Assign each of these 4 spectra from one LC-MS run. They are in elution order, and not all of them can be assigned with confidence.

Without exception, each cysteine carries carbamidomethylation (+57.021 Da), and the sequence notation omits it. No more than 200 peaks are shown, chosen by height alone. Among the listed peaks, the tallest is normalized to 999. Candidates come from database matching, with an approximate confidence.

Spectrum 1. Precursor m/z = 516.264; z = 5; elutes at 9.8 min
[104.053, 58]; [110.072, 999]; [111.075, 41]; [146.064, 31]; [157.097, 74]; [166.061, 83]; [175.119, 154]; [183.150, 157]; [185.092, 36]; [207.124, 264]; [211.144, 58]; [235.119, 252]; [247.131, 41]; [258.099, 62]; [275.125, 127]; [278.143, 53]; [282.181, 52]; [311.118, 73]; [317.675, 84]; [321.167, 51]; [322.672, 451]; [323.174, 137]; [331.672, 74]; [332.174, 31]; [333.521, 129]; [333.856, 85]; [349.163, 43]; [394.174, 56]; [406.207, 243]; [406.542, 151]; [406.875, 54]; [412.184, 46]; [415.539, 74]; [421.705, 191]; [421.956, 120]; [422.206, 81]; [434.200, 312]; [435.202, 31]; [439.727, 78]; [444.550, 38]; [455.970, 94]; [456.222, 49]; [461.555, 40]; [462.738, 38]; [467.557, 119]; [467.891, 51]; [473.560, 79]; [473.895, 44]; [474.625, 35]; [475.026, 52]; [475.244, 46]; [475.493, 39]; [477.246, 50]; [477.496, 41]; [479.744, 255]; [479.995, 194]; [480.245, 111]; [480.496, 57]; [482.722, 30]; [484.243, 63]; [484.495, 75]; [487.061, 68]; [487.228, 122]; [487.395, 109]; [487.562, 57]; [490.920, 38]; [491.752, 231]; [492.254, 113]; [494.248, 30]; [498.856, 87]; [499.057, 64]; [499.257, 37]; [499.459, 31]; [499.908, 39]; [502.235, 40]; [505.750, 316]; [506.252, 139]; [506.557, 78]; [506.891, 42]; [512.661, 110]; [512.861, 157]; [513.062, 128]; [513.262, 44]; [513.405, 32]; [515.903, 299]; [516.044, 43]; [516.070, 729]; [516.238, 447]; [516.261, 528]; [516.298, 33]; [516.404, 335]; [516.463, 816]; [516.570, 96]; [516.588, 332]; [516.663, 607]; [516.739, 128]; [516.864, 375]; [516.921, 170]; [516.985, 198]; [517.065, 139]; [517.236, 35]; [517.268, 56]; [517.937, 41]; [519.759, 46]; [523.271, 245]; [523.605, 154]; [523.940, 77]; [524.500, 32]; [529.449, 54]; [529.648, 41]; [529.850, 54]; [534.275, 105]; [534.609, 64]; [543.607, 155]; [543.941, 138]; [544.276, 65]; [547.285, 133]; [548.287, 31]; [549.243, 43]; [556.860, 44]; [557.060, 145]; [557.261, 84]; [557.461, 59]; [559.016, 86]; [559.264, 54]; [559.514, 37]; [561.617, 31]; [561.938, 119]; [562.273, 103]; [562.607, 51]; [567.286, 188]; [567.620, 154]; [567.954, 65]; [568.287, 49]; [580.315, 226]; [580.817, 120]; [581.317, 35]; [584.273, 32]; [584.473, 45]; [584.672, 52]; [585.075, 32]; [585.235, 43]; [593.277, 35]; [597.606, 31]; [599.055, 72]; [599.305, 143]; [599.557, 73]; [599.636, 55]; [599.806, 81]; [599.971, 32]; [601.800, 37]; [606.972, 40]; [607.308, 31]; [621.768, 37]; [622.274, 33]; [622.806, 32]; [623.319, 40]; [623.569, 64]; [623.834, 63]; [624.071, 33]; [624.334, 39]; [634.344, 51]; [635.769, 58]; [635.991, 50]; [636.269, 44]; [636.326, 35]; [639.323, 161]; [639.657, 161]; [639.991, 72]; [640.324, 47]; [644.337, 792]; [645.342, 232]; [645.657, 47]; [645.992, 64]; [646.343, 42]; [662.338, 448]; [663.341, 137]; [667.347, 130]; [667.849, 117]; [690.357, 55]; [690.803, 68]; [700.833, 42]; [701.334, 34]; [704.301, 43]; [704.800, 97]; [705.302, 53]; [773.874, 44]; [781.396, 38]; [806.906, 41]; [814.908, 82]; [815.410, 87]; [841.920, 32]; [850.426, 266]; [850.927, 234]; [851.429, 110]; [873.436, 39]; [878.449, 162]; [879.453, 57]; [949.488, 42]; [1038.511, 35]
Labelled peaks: 110.07 is imm(H); 111.08 is imm(H) M+1; 157.10 is a2; 175.12 is y1; 183.15 is internal PL-CO; 185.09 is b2; 207.12 is internal PH-CO; 211.14 is internal PL; 235.12 is internal PH; 282.18 is internal PLA; 322.67 is y6(2+); 323.17 is y6(2+) M+1; 331.67 is b6(2+); 332.17 is internal PHP; 349.16 is internal HPGG; 415.54 is b12(3+); 434.20 is y4; 435.20 is y4 M+1; 439.73 is y8(2+); 444.55 is b13(3+); 473.56 is b14(3+); 473.90 is b14(3+) M+1; 475.24 is y9(2+); 490.92 is y14(3+); 498.86 is y24(5+); 499.06 is y24(5+) M+1; 499.26 is y24(5+) M+2; 499.46 is y24(5+) M+3; 505.75 is b10(2+); 506.25 is b10(2+) M+1; 512.66 is precursor-H2O(5+); 512.86 is precursor-NH3(5+); 513.06 is precursor-NH3(5+) M+1; 513.26 is precursor-NH3(5+) M+2; 516.26 is precursor(5+); 516.30 is internal PLAPH; 516.46 is precursor(5+) M+1; 516.66 is precursor(5+) M+2; 516.86 is precursor(5+) M+3; 523.27 is y15(3+); 523.61 is y15(3+) M+1; 523.94 is y15(3+) M+2; 543.61 is b16(3+); 543.94 is b16(3+) M+1; 544.28 is b16(3+) M+2; 547.29 is y5; 548.29 is y5 M+1; 567.29 is b17(3+); 567.62 is b17(3+) M+1; 567.95 is b17(3+) M+2; 568.29 is b17(3+) M+3; 580.32 is y11(2+); 580.82 is y11(2+) M+1; 581.32 is y11(2+) M+2; 606.97 is y18(3+); 607.31 is y18(3+) M+1; 622.81 is b12(2+); 623.83 is y12(2+); 624.33 is y12(2+) M+1; 634.34 is a6; 639.32 is y19(3+); 639.66 is y19(3+) M+1; 639.99 is y19(3+) M+2; 640.32 is y19(3+) M+3; 644.34 is y6; 645.34 is y6 M+1; 646.34 is y6 M+2; 662.34 is b6; 663.34 is b6 M+1; 667.35 is y13(2+); 667.85 is y13(2+) M+1; 700.83 is b14-H2O(2+); 701.33 is b14-H2O(2+) M+1; 781.40 is y7; 814.91 is b16(2+); 815.41 is b16(2+) M+1; 841.92 is b17-NH3(2+); 850.43 is b17(2+); 850.93 is b17(2+) M+1; 851.43 is b17(2+) M+2; 873.44 is b9; 878.45 is y8; 879.45 is y8 M+1; 949.49 is y9
ID: SPSRPHPGGHPHSSPLAPHPISGDR, 90%

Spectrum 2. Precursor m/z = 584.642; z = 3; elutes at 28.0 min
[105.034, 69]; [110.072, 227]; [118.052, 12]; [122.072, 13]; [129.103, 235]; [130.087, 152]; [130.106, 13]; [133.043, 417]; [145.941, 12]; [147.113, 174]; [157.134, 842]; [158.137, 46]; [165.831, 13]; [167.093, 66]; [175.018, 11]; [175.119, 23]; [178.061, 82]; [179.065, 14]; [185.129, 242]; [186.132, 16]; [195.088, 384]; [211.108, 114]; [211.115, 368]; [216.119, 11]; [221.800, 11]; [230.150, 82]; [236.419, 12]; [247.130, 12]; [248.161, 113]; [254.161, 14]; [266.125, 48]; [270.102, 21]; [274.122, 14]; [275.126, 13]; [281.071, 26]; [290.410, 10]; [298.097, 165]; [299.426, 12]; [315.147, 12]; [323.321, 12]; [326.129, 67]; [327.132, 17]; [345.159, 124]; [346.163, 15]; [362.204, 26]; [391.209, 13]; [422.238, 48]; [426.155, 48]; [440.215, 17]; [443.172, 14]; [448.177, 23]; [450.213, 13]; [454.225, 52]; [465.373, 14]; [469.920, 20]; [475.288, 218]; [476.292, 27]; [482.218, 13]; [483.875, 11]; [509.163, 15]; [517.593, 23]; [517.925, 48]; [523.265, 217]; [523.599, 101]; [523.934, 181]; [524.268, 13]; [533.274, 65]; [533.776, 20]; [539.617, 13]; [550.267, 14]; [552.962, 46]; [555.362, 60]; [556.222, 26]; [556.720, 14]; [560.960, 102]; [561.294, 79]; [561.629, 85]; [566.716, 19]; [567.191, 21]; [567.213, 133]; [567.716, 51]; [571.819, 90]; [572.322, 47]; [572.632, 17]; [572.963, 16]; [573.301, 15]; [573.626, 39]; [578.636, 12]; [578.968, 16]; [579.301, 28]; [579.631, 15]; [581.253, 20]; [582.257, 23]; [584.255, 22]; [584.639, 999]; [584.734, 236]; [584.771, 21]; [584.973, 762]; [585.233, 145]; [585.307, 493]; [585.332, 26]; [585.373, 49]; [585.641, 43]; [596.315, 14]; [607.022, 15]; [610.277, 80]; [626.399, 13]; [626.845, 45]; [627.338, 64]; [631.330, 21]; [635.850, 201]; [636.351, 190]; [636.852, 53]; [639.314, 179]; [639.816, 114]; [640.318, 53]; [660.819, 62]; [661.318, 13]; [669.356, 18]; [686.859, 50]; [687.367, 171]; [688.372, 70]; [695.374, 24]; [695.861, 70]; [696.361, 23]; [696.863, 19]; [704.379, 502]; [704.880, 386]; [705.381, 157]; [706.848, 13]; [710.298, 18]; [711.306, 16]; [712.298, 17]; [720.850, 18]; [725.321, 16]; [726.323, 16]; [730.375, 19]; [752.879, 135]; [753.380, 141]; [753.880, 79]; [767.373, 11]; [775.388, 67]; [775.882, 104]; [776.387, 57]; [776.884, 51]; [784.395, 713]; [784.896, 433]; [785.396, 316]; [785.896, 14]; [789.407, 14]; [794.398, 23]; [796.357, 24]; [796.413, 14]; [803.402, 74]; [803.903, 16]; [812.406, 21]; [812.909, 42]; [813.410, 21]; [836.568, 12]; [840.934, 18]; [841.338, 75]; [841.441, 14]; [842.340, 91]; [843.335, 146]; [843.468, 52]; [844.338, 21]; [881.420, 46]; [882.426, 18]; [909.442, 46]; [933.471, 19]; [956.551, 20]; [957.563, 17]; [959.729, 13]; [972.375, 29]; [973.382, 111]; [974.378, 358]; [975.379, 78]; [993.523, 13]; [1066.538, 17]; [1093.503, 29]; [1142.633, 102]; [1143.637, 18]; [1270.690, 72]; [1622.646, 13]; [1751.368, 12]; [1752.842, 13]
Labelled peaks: 110.07 is imm(H); 129.10 is y1-H2O; 130.09 is y1-NH3; 130.11 is y1-H2O M+1; 133.04 is imm(C(cam)); 147.11 is y1; 157.13 is a2; 158.14 is a2 M+1; 185.13 is b2; 186.13 is b2 M+1; 230.15 is y2-H2O; 248.16 is y2; 254.16 is internal RP; 266.13 is internal HQ; 270.10 is internal CH-CO; 274.12 is internal LC; 298.10 is internal CH; 315.15 is internal QW; 345.16 is b3; 346.16 is b3 M+1; 362.20 is y3; 422.24 is y7(2+); 426.16 is internal CHQ; 440.22 is internal PDLN; 454.23 is a4; 469.92 is y11(3+); 475.29 is y4; 476.29 is y4 M+1; 482.22 is b4; 523.27 is y12(3+); 523.60 is y12(3+) M+1; 523.93 is y12(3+) M+2; 524.27 is y12(3+) M+3; 533.27 is b8(2+); 533.78 is b8(2+) M+1; 560.96 is y13(3+); 561.29 is y13(3+) M+1; 561.63 is y13(3+) M+2; 571.82 is y9(2+); 572.32 is y9(2+) M+1; 578.64 is precursor-H2O(3+); 578.97 is precursor-NH3(3+); 579.30 is precursor-NH3(3+) M+1; 579.63 is precursor-NH3(3+) M+2; 584.64 is precursor(3+); 584.97 is precursor(3+) M+1; 585.31 is precursor(3+) M+2; 585.64 is precursor(3+) M+3; 610.28 is b5; 626.85 is y10-H2O(2+); 627.34 is y10-NH3(2+); 635.85 is y10(2+); 636.35 is y10(2+) M+1; 636.85 is y10(2+) M+2; 639.31 is b10(2+); 639.82 is b10(2+) M+1; 640.32 is b10(2+) M+2; 669.36 is y6-H2O; 687.37 is y6; 688.37 is y6 M+1; 695.37 is y11-H2O(2+); 695.86 is b11(2+); 696.36 is b11(2+) M+1; 696.86 is b11(2+) M+2; 704.38 is y11(2+); 704.88 is y11(2+) M+1; 705.38 is y11(2+) M+2; 752.88 is b12(2+); 753.38 is b12(2+) M+1; 753.88 is b12(2+) M+2; 775.39 is y12-H2O(2+); 775.88 is y12-NH3(2+); 776.39 is y12-NH3(2+) M+1; 776.88 is y12-NH3(2+) M+2; 784.40 is y12(2+); 784.90 is y12(2+) M+1; 785.40 is y12(2+) M+2; 785.90 is y12(2+) M+3; 794.40 is b13-H2O(2+); 796.36 is b6; 803.40 is b13(2+); 803.90 is b13(2+) M+1; 840.93 is y13(2+); 841.44 is y13(2+) M+1; 843.47 is y7; 909.44 is b7; 956.55 is y8; 957.56 is y8 M+1; 1142.63 is y9; 1143.64 is y9 M+1; 1270.69 is y10
ID: ALCHQWLRPDLNTK, 99%

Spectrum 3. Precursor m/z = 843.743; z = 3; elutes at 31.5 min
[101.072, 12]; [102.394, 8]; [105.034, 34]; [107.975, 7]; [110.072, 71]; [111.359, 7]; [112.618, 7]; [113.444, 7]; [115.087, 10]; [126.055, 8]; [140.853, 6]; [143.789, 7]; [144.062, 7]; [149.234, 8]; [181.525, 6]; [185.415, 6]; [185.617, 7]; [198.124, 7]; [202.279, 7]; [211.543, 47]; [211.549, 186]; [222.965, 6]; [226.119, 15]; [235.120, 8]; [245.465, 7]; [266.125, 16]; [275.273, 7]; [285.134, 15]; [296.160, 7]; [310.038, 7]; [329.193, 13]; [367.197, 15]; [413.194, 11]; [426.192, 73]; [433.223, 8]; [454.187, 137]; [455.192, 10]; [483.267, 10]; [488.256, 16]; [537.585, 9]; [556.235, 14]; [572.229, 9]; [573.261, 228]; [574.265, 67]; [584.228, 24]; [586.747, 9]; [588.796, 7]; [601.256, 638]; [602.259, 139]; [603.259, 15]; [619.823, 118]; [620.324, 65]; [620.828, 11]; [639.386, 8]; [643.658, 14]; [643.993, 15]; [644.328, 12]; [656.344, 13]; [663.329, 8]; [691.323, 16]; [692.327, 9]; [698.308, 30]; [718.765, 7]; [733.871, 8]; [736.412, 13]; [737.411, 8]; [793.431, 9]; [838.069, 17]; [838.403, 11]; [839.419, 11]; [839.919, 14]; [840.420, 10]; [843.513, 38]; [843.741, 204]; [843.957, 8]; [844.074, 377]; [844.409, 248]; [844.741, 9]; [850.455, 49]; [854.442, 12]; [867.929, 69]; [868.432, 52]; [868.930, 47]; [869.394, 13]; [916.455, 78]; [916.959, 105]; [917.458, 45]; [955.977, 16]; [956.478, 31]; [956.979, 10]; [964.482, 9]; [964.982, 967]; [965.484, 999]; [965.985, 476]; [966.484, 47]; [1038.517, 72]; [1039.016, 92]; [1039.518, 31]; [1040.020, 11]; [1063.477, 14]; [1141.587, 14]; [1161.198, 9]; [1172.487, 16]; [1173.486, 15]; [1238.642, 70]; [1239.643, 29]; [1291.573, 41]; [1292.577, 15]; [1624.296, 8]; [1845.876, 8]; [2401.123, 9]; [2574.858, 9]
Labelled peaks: 101.07 is imm(Q); 110.07 is imm(H); 235.12 is internal PH; 266.13 is internal QH; 285.13 is internal HF; 329.19 is y3; 413.19 is internal QHF; 426.19 is a4; 454.19 is b4; 455.19 is b4 M+1; 573.26 is a5; 574.27 is a5 M+1; 584.23 is b5-NH3; 601.26 is b5; 602.26 is b5 M+1; 603.26 is b5 M+2; 619.82 is y14(2+); 620.32 is y14(2+) M+1; 620.83 is y14(2+) M+2; 698.31 is b6; 733.87 is y16(2+); 736.41 is y8; 737.41 is y8 M+1; 793.43 is y9; 838.07 is precursor-NH3(3+); 838.40 is precursor-NH3(3+) M+1; 839.42 is y19(2+); 839.92 is y19(2+) M+1; 840.42 is y19(2+) M+2; 843.74 is precursor(3+); 844.07 is precursor(3+) M+1; 844.41 is precursor(3+) M+2; 844.74 is precursor(3+) M+3; 850.46 is y10; 867.93 is y20(2+); 868.43 is y20(2+) M+1; 868.93 is y20(2+) M+2; 916.46 is y21(2+); 916.96 is y21(2+) M+1; 917.46 is y21(2+) M+2; 956.48 is y22-NH3(2+); 956.98 is y22-NH3(2+) M+1; 964.98 is y22(2+); 965.48 is y22(2+) M+1; 965.99 is y22(2+) M+2; 966.48 is y22(2+) M+3; 1038.52 is y23(2+); 1039.02 is y23(2+) M+1; 1039.52 is y23(2+) M+2; 1040.02 is y23(2+) M+3; 1063.48 is b11; 1141.59 is y13; 1238.64 is y14; 1239.64 is y14 M+1; 1291.57 is b13; 1292.58 is b13 M+1
ID: GMQHFPPGPGGPMPGPHGGPGGPVGPR, 90%

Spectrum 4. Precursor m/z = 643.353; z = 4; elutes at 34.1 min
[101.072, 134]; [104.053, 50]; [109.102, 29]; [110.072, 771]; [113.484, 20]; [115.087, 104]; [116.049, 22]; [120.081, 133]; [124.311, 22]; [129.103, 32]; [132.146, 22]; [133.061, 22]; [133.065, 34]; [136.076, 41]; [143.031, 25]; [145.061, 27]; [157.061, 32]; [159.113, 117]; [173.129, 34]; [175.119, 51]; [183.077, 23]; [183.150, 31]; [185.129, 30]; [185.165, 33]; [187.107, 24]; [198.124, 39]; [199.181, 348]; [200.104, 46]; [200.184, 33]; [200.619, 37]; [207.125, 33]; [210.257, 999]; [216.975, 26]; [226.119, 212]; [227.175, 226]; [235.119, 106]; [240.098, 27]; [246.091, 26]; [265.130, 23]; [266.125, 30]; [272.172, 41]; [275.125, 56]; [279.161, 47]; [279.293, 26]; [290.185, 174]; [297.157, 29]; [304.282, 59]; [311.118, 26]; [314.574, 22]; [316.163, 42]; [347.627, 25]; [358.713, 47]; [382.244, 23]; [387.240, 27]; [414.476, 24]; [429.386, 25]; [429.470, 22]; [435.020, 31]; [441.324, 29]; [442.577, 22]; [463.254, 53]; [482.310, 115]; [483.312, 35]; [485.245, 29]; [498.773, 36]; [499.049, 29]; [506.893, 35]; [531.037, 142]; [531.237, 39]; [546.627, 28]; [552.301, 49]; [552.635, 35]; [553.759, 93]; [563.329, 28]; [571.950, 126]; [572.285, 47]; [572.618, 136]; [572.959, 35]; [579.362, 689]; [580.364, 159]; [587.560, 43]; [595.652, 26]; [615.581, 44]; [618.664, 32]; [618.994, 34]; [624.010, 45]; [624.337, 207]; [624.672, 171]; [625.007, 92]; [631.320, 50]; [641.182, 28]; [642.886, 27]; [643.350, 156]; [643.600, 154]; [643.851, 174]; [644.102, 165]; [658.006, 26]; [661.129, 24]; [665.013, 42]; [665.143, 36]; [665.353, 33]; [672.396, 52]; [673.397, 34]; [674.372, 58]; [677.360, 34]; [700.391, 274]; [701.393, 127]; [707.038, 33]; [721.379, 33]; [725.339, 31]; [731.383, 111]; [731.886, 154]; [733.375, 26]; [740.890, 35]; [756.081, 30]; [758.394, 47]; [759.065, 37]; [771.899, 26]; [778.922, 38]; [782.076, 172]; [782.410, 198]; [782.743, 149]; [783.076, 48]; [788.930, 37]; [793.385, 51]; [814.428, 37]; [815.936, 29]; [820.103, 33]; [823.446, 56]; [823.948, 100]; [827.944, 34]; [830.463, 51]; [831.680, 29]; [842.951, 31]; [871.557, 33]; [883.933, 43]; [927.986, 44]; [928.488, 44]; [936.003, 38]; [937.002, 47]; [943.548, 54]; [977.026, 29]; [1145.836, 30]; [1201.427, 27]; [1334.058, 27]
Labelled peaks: 101.07 is imm(Q); 110.07 is imm(H); 120.08 is imm(F); 175.12 is y1; 185.13 is internal LA; 198.12 is internal PQ-CO; 199.18 is a2; 200.10 is internal QA; 200.18 is a2 M+1; 207.13 is internal HP-CO; 226.12 is internal PQ; 227.18 is b2; 235.12 is internal HP; 266.13 is internal HQ; 272.17 is y2; 290.19 is y5(2+); 297.16 is internal PQA; 358.71 is y6(2+); 463.25 is b8(2+); 482.31 is y4; 483.31 is y4 M+1; 498.77 is b9(2+); 563.33 is b5; 579.36 is y5; 580.36 is y5 M+1; 624.34 is y16(3+); 624.67 is y16(3+) M+1; 625.01 is y16(3+) M+2; 643.35 is precursor(4+); 643.60 is precursor(4+) M+1; 643.85 is precursor(4+) M+2; 644.10 is precursor(4+) M+3; 672.40 is a6; 673.40 is a6 M+1; 700.39 is b6; 701.39 is b6 M+1; 731.38 is y12(2+); 731.89 is b13-H2O(2+); 740.89 is b13(2+); 758.39 is y19(3+); 782.08 is y20(3+); 782.41 is y20(3+) M+1; 782.74 is y20(3+) M+2; 783.08 is y20(3+) M+3; 814.43 is b14(2+); 823.45 is y14(2+); 823.95 is y14(2+) M+1; 830.46 is y7; 927.99 is b16(2+); 928.49 is b16(2+) M+1; 936.00 is y16(2+); 943.55 is y8
ID: LLAHQHPQAINQ(deam)QFLNHPPIPR, 45% / LLAHQHPQAINQQ(deam)FLNHPPIPR, 35% / LLAHQHPQAIN(deam)QQFLNHPPIPR, 15%
Positional isomers that this scan does not fully resolve.

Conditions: The origin of the sample is Homo sapiens. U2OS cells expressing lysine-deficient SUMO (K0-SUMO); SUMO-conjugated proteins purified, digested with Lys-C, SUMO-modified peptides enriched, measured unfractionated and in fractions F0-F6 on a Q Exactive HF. Sample details: strain: U2OS; material: cells; extract: SUMO-modified peptides enriched; method: Q Exactive HF, fractionated; fraction: fraction 6. For these spectra the fragmentation method was HCD.